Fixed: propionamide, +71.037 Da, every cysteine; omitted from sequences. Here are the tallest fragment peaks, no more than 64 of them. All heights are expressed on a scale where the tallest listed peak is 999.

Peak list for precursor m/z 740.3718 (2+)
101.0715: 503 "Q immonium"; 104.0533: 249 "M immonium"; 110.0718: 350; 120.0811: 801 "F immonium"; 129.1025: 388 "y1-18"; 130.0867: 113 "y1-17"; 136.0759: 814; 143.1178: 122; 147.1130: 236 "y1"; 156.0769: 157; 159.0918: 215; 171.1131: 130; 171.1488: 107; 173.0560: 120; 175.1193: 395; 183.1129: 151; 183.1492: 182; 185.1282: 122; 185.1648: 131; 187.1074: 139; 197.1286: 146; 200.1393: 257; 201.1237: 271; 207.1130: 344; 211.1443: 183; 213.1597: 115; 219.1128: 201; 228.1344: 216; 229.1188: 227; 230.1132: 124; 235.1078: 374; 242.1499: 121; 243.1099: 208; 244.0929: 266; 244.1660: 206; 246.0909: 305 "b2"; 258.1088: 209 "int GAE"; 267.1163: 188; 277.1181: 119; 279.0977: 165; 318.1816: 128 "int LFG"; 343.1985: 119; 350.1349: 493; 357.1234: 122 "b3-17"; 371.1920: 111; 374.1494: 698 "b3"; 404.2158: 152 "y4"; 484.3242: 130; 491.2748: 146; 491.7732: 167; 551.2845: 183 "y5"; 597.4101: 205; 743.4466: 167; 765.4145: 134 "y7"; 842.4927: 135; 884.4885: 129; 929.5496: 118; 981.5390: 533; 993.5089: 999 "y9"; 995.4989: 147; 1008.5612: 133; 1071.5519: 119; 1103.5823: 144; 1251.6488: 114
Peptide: MNQIPMTLFGAEK
Posterior probability: 0.99
Modifications: none; Molecular formula: C65H106N16O19S2; Bond coverage: 7 of 12; Neutral mass: 1478.729 Da; Order not fixed by the main ion series: M1-N2, P5-M6, T7-L8, G10-E12

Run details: The enzyme used for digestion was trypsin. Spectra from Q Exactive.